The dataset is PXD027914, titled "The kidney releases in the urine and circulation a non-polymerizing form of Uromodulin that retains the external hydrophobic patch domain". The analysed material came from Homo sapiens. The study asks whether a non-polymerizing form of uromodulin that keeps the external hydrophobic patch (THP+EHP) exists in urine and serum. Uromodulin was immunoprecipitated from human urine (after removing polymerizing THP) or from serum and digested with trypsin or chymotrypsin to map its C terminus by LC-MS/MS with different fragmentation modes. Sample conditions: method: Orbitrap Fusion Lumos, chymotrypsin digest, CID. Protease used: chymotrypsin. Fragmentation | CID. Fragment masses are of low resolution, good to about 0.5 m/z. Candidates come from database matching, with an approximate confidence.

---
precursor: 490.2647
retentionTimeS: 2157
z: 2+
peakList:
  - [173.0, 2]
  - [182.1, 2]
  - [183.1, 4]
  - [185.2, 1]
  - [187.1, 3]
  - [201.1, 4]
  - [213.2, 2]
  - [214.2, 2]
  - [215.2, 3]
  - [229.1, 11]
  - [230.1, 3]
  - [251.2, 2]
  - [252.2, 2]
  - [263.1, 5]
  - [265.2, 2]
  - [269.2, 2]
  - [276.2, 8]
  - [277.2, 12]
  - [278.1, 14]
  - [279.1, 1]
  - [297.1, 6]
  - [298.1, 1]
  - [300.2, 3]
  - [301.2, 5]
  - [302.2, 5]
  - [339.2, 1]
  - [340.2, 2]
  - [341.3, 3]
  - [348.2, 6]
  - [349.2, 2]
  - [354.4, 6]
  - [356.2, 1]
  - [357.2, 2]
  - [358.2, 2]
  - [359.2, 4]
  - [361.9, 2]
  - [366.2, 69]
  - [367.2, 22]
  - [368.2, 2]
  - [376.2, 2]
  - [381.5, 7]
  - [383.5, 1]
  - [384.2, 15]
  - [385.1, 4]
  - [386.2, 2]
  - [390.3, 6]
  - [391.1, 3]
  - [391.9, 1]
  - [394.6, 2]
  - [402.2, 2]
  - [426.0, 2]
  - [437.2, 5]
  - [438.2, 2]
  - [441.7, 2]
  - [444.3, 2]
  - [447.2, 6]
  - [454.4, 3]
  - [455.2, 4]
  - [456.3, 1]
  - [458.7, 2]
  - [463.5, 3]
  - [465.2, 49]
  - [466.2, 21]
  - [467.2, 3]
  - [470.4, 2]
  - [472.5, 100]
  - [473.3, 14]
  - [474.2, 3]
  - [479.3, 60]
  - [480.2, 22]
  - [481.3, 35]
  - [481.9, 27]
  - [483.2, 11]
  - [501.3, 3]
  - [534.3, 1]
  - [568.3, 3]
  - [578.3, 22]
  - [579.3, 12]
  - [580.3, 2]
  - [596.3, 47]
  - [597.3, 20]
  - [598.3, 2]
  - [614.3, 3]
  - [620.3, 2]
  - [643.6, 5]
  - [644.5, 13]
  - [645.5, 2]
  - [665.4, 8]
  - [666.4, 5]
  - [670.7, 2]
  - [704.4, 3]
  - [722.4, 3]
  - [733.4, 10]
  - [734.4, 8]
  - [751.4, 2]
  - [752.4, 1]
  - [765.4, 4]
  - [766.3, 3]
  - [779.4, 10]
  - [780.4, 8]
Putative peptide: EAGGSVIHPL (prob. 0.99)
PTMs: none
Elemental formula: C43H70N12O14
Calculated mass: 978.5134 Da
Precursor mass error: +1.4 ppm
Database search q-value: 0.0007
Source protein: Prenylcysteine oxidase 1 (PCYOX1, Q9UHG3)
Protein positions: 86-95
Taxon: Homo sapiens
Measured neutral mass: 978.515 Da
Residues whose order the peaks leave open: E1-A2, P9-L10
Labelled peaks: 183.1 (b2-H2O), 201.1 (b2), 229.1 (y2), 297.1 (b4-H2O), 348.2 (y3-H2O), 366.2 (y3), 367.2 (y3 isotope), 384.2 (b5-H2O), 385.1 (b5-H2O isotope), 479.3 (y4), 480.2 (y4 isotope), 481.3 (prec-H2O 2+), 483.2 (b6-H2O), 501.3 (b6), 578.3 (y5), 596.3 (b7-H2O), 597.3 (b7-H2O isotope), 614.3 (b7), 665.4 (y6), 704.4 (y7-H2O), 722.4 (y7), 733.4 (b8-H2O), 751.4 (b8), 779.4 (y8)